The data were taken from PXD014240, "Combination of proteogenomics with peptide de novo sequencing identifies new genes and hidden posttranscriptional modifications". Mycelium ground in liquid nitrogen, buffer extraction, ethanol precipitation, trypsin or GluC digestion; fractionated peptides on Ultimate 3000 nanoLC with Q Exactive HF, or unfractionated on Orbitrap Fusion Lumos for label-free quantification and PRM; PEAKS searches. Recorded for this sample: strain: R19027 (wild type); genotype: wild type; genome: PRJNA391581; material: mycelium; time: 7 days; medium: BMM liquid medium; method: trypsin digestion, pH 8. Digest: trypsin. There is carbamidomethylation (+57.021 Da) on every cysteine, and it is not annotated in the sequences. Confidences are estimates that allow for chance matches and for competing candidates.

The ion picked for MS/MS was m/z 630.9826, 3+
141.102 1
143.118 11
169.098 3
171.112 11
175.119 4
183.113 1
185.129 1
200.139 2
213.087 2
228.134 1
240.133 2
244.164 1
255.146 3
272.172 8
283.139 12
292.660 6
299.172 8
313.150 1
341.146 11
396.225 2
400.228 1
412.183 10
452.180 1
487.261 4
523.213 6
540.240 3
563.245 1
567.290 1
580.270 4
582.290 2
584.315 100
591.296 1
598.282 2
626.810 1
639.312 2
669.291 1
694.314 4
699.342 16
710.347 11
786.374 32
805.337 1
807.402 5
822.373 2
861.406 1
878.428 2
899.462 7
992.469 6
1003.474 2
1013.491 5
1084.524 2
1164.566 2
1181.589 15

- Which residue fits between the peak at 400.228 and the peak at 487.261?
  For a gap of 87.033, the match is serine (S), with residue mass 87.032.

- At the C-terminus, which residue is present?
  That is arginine (R).

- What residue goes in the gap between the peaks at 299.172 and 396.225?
  Here the gap is 97.053, a match for proline (P) with its residue mass of 97.053.

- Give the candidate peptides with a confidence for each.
  AVQPDQAPANLSDPSQPR (99%)

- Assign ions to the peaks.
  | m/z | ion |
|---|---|
| 141.10 | int(AP-CO) |
| 143.12 | a2 |
| 169.10 | int(AP) |
| 171.11 | b2 |
| 175.12 | y1 |
| 200.14 | int(VQ-CO) |
| 213.09 | int(PD) |
| 228.13 | int(VQ) |
| 240.13 | int(APA) |
| 255.15 | y2-NH3 |
| 272.17 | y2 |
| 283.14 | int(PAN) |
| 292.66 | y5^2 |
| 299.17 | b3 |
| 313.15 | int(PSQ) |
| 341.15 | int(QPD) |
| 396.23 | b4 |
| 400.23 | y3 |
| 412.18 | int(PDQA) |
| 487.26 | y4 |
| 567.29 | y5-NH3 |
| 580.27 | int(PDQAPA) |
| 582.29 | y11-H2O^2 |
| 584.32 | y5 |
| 591.30 | y11^2 |
| 598.28 | int(PANLSD) |
| 626.81 | y12^2 |
| 639.31 | b6 |
| 699.34 | y6 |
| 710.35 | b7 |
| 786.37 | y7 |
| 807.40 | b8 |
| 861.41 | b9-NH3 |
| 878.43 | b9 |
| 899.46 | y8 |
| 992.47 | b10 |
| 1013.49 | y9 |
| 1084.52 | y10 |
| 1164.57 | y11-NH3 |
| 1181.59 | y11 |

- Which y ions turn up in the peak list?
  y1, y2, y3, y4, y5, y6, y7, y8, y9, y10, y11 and y12.

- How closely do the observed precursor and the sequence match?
  m/z (calc) = 630.9817; error = +1.5 ppm.

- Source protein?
  UNC-45/Cro1/She4 central domain-containing protein (SMACR_08804, A0A8S8ZGG1), residues 255 to 272.

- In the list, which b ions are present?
  b2, b3, b4, b6, b7, b8, b9 and b10.